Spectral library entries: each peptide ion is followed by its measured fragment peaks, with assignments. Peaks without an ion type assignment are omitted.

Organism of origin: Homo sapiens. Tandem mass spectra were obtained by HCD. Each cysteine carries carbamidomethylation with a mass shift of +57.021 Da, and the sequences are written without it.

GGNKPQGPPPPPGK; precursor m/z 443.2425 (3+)
(101.071 24) (immonium Q)
(115.051 107) (b2)
(127.087 171) (int(GP-CO))
(129.102 348) (y1-H2O)
(130.086 51) (y1-NH3)
(147.113 90) (y1)
(155.081 121) (int(GP))
(167.118 47) (int(PP-CO))
(195.113 139) (int(PP))
(204.135 75) (y2)
(226.119 269) (int(PQ))
(229.093 45) (b3)
(243.146 27) (int(NK))
(283.141 153) (b6-NH3^2)
(283.177 50) (y3-H2O)
(296.676 169) (y6^2)
(301.187 329) (y3)
(311.651 88) (b7-NH3^2)
(340.161 64) (b4-NH3)
(345.203 137) (y7^2)
(349.187 23) (int(GPPP))
(357.188 60) (b4)
(360.177 76) (b8-NH3^2)
(368.691 55) (b8^2)
(380.229 104) (y4-H2O)
(398.240 896) (y4)
(408.703 24) (b9-NH3^2)
(411.235 79) (int(KPQG))
(486.269 51) (y10^2)
(495.293 877) (y5)
(582.300 81) (b6)
(592.345 999) (y6)
(611.327 23) (a7)
(621.310 52) (b7-H2O)
(622.293 264) (b7-NH3)
(639.321 777) (b7)
(689.398 67) (y7)
(746.418 112) (y8)
(971.529 59) (y10)
Confidence: 0.99

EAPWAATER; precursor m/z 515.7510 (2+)
(159.092 74) (immonium W)
(173.092 108) (a2)
(175.119 97) (y1)
(183.076 38) (b2-H2O)
(201.087 39) (b2)
(256.144 302) (int(PW-CO))
(280.130 38) (b3-H2O)
(284.139 329) (int(PW))
(287.133 10) (y2-NH3)
(355.176 93) (int(APW))
(358.672 57) (y6-NH3^2)
(367.184 15) (y6^2)
(405.210 130) (y3)
(406.710 12) (y7-H2O^2)
(415.711 763) (y7^2)
(459.218 12) (y4-NH3)
(466.209 21) (b4-H2O)
(476.246 377) (y4)
(537.247 18) (b5-H2O)
(547.284 999) (y5)
(716.330 12) (y6-NH3)
(733.362 595) (y6)
(830.416 313) (y7)
Confidence: 0.99